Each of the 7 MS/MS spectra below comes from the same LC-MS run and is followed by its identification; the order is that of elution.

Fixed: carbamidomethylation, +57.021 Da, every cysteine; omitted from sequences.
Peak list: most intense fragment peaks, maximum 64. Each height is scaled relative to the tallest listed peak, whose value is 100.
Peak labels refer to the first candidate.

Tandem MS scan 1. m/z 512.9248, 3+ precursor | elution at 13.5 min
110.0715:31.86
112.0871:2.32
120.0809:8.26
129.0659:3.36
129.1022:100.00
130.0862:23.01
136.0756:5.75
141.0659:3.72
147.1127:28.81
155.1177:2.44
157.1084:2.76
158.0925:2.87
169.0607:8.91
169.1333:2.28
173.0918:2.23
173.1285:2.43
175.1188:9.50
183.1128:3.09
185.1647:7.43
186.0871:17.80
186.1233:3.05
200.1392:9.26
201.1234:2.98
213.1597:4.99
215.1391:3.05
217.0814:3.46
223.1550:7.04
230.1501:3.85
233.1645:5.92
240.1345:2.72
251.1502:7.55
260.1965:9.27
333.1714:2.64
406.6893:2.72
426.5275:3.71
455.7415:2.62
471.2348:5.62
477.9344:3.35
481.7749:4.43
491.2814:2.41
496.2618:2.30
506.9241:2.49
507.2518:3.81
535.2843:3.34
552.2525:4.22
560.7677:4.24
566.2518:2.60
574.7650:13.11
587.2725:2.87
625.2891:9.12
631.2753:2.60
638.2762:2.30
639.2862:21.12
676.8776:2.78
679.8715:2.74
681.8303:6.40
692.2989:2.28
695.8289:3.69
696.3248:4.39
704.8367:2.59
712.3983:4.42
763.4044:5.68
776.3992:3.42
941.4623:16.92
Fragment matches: Imm-H at 110.0715 | Imm-R-NH3 at 112.0871 | y1-H2O at 129.1022 | y1-NH3 at 130.0862 | Imm-Y at 136.0756 | y1 at 147.1127 | y2 at 260.1965 | p-H2O+++ at 506.9241 | p-NH3+++ at 507.2518 | b8-NH3++ at 566.2518 | b8++ at 574.7650 | b9++ at 639.2862 | y10-H2O++ at 681.8303 | b5 at 692.2989 | b10++ at 695.8289 | b10++ M+1 at 696.3248
Proposed peptide: RQYEDRYHELK (fairly high)
Chemical formula: C67H101N21O21

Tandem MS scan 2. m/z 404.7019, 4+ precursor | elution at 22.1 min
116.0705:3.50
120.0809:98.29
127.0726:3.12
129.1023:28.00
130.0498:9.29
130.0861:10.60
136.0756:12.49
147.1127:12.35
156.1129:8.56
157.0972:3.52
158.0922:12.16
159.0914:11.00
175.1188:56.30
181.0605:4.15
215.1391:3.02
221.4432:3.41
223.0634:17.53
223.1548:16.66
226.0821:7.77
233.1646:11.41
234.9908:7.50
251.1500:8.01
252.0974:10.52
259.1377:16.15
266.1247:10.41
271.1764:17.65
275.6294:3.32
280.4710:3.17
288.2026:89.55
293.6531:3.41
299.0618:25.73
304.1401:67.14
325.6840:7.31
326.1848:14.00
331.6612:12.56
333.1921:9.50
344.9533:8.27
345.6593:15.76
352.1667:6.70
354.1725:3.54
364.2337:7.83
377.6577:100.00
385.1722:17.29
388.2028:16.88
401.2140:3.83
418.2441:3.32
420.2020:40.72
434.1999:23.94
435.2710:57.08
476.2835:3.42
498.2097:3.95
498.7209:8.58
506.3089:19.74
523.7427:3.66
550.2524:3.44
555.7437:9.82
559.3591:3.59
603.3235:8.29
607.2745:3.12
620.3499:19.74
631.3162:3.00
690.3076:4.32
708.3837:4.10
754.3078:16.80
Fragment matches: Imm-F at 120.0809 | y1-NH3 at 158.0922 | y1 at 175.1188 | b2 at 266.1247 | y2-NH3 at 271.1764 | b4++ at 275.6294 | y2 at 288.2026 | b5++ at 304.1401 | b6++ at 377.6577 | b3-H2O at 385.1722 | y3-NH3 at 418.2441 | b7++ at 434.1999 | y3 at 435.2710 | b8++ at 498.7209 | y4 at 506.3089 | b4 at 550.2524 | b9++ at 555.7437 | y5-NH3 at 603.3235 | b5 at 607.2745 | y5 at 620.3499 | b6-CH4SO at 690.3076 | b6 at 754.3078
Proposed peptide: HQHFGM[Oxidation]IENAFIR (high)
Chemical formula: C72H106N22O19S

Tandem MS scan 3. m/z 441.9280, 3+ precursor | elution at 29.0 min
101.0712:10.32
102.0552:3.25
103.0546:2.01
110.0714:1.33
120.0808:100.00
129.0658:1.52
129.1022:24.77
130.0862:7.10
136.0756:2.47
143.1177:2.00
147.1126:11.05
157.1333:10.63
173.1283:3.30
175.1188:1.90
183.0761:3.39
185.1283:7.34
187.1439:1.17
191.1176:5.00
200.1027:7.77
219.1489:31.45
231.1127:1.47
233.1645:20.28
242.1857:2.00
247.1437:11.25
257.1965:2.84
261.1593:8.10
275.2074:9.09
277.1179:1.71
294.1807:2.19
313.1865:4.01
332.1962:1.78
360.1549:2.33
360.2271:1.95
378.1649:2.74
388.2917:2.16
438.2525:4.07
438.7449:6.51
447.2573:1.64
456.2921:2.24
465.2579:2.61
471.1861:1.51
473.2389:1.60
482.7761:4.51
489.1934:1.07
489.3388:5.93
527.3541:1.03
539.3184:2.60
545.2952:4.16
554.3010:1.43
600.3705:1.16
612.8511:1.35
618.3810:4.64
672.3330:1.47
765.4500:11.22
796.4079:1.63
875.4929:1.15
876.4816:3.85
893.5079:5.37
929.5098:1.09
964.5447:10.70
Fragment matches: Imm-Q at 101.0712 | Imm-E at 102.0552 | Imm-F at 120.0808 | y1-H2O at 129.1022 | y1-NH3 at 130.0862 | y1 at 147.1126 | LA-CO internal at 157.1333 | LA internal at 185.1283 | AQ internal at 200.1027 | a2 at 219.1489 | FL-CO internal at 233.1645 | IK internal at 242.1857 | b2 at 247.1437 | y2-H2O at 257.1965 | FL internal at 261.1593 | y2 at 275.2074 | FE internal at 277.1179 | LAQ internal at 313.1865 | FLA internal at 332.1962 | FET-H2O internal at 360.1549 | b3 at 360.2271 | FET internal at 378.1649 | y3 at 388.2917 | y7-H2O++ at 438.2525 | y7-NH3++ at 438.7449 | y7++ at 447.2573 | y8++ at 482.7761 | y4 at 489.3388 | y9++ at 539.3184 | y5-H2O at 600.3705 | y10++ at 612.8511 | y5 at 618.3810 | y6 at 765.4500 | y7-H2O at 875.4929 | y7-NH3 at 876.4816 | y7 at 893.5079 | y8 at 964.5447
Proposed peptide: VFLAQFETIKK (high)
Chemical formula: C64H102N14O16

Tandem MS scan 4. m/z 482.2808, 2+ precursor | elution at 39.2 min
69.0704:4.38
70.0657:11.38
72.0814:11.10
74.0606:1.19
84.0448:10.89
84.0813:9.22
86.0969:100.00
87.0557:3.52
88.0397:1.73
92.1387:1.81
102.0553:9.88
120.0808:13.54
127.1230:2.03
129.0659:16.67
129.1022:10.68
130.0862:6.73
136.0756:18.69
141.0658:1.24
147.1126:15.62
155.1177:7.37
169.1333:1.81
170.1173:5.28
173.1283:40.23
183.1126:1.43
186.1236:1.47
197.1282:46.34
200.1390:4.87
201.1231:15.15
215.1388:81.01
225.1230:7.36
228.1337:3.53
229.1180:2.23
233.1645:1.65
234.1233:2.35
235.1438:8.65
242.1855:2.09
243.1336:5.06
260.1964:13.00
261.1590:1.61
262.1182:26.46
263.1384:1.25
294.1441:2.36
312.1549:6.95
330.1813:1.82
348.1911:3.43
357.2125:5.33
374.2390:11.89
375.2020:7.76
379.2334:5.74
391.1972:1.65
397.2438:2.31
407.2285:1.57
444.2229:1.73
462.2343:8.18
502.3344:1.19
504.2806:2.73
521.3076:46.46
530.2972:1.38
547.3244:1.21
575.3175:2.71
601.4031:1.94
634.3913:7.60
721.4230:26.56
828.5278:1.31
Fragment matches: Imm-E-H2O at 84.0448 | Imm-K-NH3 at 84.0813 | Imm-L/I at 86.0969 | Imm-N at 87.0557 | a1 at 102.0553 | Imm-F at 120.0808 | y1-H2O at 129.1022 | y1-NH3 at 130.0862 | y1 at 147.1126 | IS-CO internal at 173.1283 | IS-H2O internal at 183.1126 | NI-CO internal at 200.1390 | IS internal at 201.1231 | a2 at 215.1388 | b2-H2O at 225.1230 | NI internal at 228.1337 | FN-CO internal at 234.1233 | y2-H2O at 242.1855 | b2 at 243.1336 | y2 at 260.1964 | y4++ at 261.1590 | FN internal at 262.1182 | b3-H2O at 312.1549 | SIF-H2O internal at 330.1813 | SIF internal at 348.1911 | y3-NH3 at 357.2125 | y3 at 374.2390 | IFN internal at 375.2020 | SIFN internal at 462.2343 | y4-NH3 at 504.2806 | y4 at 521.3076 | y5 at 634.3913 | y6 at 721.4230
Proposed peptide: EISIFNIK (high)
Chemical formula: C45H74N10O13

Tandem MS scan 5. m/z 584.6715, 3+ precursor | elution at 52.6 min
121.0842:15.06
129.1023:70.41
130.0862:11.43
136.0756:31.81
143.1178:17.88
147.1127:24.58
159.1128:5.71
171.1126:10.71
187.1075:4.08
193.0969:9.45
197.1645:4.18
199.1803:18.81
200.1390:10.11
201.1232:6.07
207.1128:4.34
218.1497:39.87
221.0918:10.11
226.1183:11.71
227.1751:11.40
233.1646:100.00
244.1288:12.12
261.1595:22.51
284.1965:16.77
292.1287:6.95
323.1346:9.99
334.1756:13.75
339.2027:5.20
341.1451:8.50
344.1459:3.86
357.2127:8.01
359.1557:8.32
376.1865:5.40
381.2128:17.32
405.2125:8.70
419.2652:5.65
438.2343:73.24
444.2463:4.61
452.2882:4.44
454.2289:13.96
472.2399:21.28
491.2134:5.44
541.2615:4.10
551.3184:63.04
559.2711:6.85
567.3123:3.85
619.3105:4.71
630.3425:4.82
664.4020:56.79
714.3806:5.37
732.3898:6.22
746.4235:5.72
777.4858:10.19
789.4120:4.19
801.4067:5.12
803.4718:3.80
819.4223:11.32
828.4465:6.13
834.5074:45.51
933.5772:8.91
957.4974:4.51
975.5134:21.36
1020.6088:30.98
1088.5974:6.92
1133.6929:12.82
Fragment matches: y1-H2O at 129.1023 | y1-NH3 at 130.0862 | Imm-Y at 136.0756 | GI-CO internal at 143.1178 | y1 at 147.1127 | SV-CO internal at 159.1128 | GI internal at 171.1126 | SV internal at 187.1075 | GY-CO internal at 193.0969 | IL-CO internal at 199.1803 | y2-H2O at 200.1390 | y2-NH3 at 201.1232 | y2 at 218.1497 | GY internal at 221.0918 | IL internal at 227.1751 | a2 at 233.1646 | DK internal at 244.1288 | b2 at 261.1595 | GIL internal at 284.1965 | GYA internal at 292.1287 | LGY internal at 334.1756 | LDD internal at 344.1459 | DKL internal at 357.2127 | DDK internal at 359.1557 | b3 at 376.1865 | y3 at 381.2128 | LGYA internal at 405.2125 | y4 at 438.2343 | DKLS internal at 444.2463 | LDDK internal at 472.2399 | b4 at 491.2134 | y5 at 551.3184 | b5 at 619.3105 | y6 at 664.4020 | b6-H2O at 714.3806 | b6 at 732.3898 | y14++ at 746.4235 | y7 at 777.4858 | b7-H2O at 801.4067 | b7 at 819.4223 | y8 at 834.5074 | y9 at 933.5772 | b9-H2O at 957.4974 | b9 at 975.5134 | y10 at 1020.6088 | b10 at 1088.5974 | y11 at 1133.6929
Proposed peptide: FLDDKLSVGILLGYAK (high)
Chemical formula: C83H134N18O23

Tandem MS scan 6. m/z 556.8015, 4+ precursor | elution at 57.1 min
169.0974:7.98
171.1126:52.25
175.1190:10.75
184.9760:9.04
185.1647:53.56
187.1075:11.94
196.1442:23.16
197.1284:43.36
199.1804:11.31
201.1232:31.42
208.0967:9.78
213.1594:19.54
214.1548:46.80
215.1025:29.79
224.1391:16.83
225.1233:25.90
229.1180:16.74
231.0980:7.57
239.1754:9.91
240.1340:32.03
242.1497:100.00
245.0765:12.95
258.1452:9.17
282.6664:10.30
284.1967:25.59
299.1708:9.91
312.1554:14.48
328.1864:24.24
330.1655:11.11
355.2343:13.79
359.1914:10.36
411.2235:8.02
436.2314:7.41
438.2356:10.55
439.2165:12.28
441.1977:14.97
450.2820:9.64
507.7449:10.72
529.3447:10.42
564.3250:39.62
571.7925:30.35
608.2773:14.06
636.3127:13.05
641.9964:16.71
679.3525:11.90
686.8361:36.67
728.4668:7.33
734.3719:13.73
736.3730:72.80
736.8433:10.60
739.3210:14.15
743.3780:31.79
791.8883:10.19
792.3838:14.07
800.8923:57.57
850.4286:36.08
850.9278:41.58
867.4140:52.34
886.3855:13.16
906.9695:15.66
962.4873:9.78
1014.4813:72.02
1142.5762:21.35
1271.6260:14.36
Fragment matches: b2 at 171.1126 | IV-CO internal at 185.1647 | VD-CO internal at 187.1075 | DL-CO internal at 201.1232 | IV internal at 213.1594 | LQ-CO internal at 214.1548 | VD internal at 215.1025 | DL internal at 229.1180 | TE internal at 231.0980 | EK-H2O internal at 240.1340 | LQ internal at 242.1497 | EK internal at 258.1452 | y4++ at 282.6664 | b3 at 284.1967 | DLT-H2O internal at 312.1554 | IVD internal at 328.1864 | DLT internal at 330.1655 | LLQ internal at 355.2343 | TEK internal at 359.1914 | y3 at 450.2820 | y8++ at 507.7449 | y4 at 564.3250 | y9++ at 571.7925 | y10++ at 636.3127 | y5 at 679.3525 | y11++ at 686.8361 | y12-H2O++ at 734.3719 | y6 at 736.3730 | y12++ at 743.3780 | y13-H2O++ at 791.8883 | y13-NH3++ at 792.3838 | y13++ at 800.8923 | y14++ at 850.4286 | y14++ M+1 at 850.9278 | y7 at 867.4140 | y15++ at 906.9695 | y16-NH3++ at 962.4873 | y8 at 1014.4813 | y9 at 1142.5762 | y10 at 1271.6260
Proposed peptide: GLLQIVDLTEKFMGDNFRK (high)
Chemical formula: C100H162N26O29S

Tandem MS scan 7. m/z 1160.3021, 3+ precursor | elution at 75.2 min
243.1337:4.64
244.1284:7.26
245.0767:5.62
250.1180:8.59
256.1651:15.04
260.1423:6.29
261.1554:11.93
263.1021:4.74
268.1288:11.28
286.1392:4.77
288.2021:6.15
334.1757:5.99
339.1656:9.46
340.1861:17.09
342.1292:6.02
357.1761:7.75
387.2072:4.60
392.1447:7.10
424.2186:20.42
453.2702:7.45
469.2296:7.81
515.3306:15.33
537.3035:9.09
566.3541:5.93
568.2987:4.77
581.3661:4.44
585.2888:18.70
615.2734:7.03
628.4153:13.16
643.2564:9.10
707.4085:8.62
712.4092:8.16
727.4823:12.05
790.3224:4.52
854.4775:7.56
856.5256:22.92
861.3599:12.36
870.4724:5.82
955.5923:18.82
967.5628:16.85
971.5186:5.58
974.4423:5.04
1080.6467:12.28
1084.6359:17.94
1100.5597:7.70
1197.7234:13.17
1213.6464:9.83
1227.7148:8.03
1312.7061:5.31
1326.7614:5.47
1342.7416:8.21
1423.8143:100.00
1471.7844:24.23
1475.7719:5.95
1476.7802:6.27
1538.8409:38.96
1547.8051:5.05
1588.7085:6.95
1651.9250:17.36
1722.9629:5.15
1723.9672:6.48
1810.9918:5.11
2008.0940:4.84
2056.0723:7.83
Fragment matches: EL internal at 243.1337 | DE internal at 245.0767 | b3 at 256.1651 | MK internal at 260.1423 | FD internal at 263.1021 | PTS-H2O internal at 268.1288 | PTS internal at 286.1392 | y2 at 288.2021 | PEL internal at 340.1861 | DEP internal at 342.1292 | PTSA internal at 357.1761 | b4 at 387.2072 | FDE internal at 392.1447 | PELL internal at 453.2702 | PELE internal at 469.2296 | y4 at 515.3306 | PELLL internal at 566.3541 | PELEV internal at 568.2987 | PTSALD internal at 585.2888 | y5 at 628.4153 | y12++ at 712.4092 | y6 at 727.4823 | b8 at 854.4775 | y7 at 856.5256 | y8 at 955.5923 | b9 at 967.5628 | b10 at 1080.6467 | y9 at 1084.6359 | y10 at 1197.7234 | b11 at 1227.7148 | y11 at 1326.7614 | b12 at 1342.7416 | y12 at 1423.8143 | b13 at 1471.7844 | y13 at 1538.8409 | y14 at 1651.9250 | y15 at 1722.9629 | y15 M+1 at 1723.9672 | y18 at 2008.0940 | b19 at 2056.0723
Proposed peptide: ALAMKPELLLFDEPTSALDPELEVEVLNIIR (high)
Chemical formula: C158H260N36O49S

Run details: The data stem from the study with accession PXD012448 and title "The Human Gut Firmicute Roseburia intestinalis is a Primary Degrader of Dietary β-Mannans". Organism: Roseburia intestinalis L1-82. Recorded for this sample: strain: L1-82; genome: PRJNA30005; medium: YCFA with 0.5% glucose; time: mid-exponential phase. The digest was prepared with trypsin. The mass spectrometer used was Q Exactive, with HCD as the fragmentation method.